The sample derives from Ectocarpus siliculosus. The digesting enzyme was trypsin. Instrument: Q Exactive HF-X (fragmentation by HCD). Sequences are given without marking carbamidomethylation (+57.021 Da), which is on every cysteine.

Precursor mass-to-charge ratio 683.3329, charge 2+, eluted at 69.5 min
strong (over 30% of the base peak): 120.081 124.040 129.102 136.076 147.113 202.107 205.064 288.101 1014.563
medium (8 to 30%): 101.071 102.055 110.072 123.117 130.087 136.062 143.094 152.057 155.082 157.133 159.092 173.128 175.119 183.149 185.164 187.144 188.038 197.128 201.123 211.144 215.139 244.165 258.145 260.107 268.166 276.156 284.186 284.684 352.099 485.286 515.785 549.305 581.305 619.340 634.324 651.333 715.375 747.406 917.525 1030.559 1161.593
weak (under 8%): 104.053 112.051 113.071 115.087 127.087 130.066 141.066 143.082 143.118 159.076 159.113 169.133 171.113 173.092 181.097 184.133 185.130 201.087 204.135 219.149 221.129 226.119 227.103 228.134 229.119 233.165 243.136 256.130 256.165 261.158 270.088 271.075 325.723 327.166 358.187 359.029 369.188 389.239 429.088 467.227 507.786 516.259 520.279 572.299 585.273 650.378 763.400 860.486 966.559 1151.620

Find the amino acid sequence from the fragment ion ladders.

Precursor: m/z 683.3329; charge: 2+; neutral mass: 1364.651 Da.

Stepping through the y ions from the C-terminus, beginning from water plus a proton (19.018):
y1 147.113: +128.095 = K
y2 276.156: +129.043 = E
y3 389.239: +113.083 = L/I
y4 520.279: +131.040 = M
y5 634.324: +114.045 = N
y6 747.406: +113.082 = L/I
y7 860.486: +113.080 = L/I
y9 1014.563: +154.077 = a gap consistent with G + P
y10 1161.593: +147.030 = M(+15.99)
Last y -> MH+ (whole peptide): 204.07 = a gap consistent with G + M(+15.99)

For the b series, read from the N-terminus and start from a proton (1.007):
b2 205.064: +204.057 = a gap consistent with G + M(+15.99)
b3 352.099: +147.035 = M(+15.99)

So far the sequence reads {204.057}M[Oxidation]{154.077}LLNMLEK, with masses in place of the unread parts. I and L are not distinguished.

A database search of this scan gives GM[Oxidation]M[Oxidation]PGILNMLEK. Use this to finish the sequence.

204.057 Da is GM[Oxidation], whose residues add up to 204.057.
154.077 Da is PG, whose residues add up to 154.074.
Its calculated mass is 1364.650 Da, and the precursor gives 1364.651.

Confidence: 99%
Ions assigned: b2 (205.06), y9 (1014.56), y1-H2O (129.10), y1 (147.11), b3-CH4SO (288.10), b3 (352.10), y6 (747.41), y1-NH3 (130.09), Imm-E (102.06), precursor-CH4SO^2 (651.33), y10^2 (581.31), y5 (634.32), y10-CH4SO^2 (549.31), y2-H2O (258.15), y2 (276.16), int(PGI) (268.17), y10 (1161.59), b2-CH4SO (141.07), y7 (860.49), y3 (389.24), Imm-M (104.05), y9^2 (507.79), y10-H2O^2 (572.30), y4 (520.28)